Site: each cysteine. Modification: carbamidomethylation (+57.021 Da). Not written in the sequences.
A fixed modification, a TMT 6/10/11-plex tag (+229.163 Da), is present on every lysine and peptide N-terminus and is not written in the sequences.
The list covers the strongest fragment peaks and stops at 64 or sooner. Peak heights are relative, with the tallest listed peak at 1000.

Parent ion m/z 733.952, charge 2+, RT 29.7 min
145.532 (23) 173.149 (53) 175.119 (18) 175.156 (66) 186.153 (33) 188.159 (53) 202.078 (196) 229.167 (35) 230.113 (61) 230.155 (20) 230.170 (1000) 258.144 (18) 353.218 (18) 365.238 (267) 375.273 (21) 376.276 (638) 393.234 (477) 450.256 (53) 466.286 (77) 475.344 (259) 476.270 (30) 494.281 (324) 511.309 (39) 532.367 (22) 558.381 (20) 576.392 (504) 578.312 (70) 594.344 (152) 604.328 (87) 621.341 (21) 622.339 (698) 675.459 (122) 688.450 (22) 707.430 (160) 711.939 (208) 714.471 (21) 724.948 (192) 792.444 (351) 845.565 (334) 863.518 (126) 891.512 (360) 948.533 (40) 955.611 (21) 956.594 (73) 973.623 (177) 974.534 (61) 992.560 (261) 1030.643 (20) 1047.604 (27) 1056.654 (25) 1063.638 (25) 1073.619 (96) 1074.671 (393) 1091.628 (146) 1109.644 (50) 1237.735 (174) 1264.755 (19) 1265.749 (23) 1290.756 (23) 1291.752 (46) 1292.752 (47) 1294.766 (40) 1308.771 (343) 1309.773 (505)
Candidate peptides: {"YTQIGVTVK": "99%"}
Explained intensity: 74%
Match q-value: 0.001
Neutral mass: 1465.889 Da
Residues the ladder does not order: I4-G5
Fragment ions: tag ion = 230.170, b3 = 622.339, y1 = 376.276, y3 = 576.392, b1 = 393.234, y8 = 1074.671, b6 = 891.512, b5 = 792.444, y6 = 845.565, b2 = 494.281, a1 = 365.238, b7 = 992.560, y2 = 475.344, precursor-H2O++ = 724.948, y7 = 973.623, a3 = 594.344, b8 = 1091.628, a6 = 863.518, y4 = 675.459, b8-H2O = 1073.619, b3-H2O = 604.328, a2 = 466.286, y7-NH3 = 956.594, int(TQ) = 230.113, b2-H2O = 476.270, y8-H2O = 1056.654, a8 = 1063.638, y5-H2O = 714.471, y7-H2O = 955.611, y3-H2O = 558.381, int(GVT) = 258.144

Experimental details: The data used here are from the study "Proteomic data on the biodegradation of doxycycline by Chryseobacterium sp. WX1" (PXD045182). Sample from Chryseobacterium sp. P567. The sample: strain: WX1; material: cells; time: 24 h; medium: doxycycline degradation medium. Peptides were generated by digestion with trypsin. Tandem mass spectra were obtained on Orbitrap Exploris 480 by means of HCD fragmentation.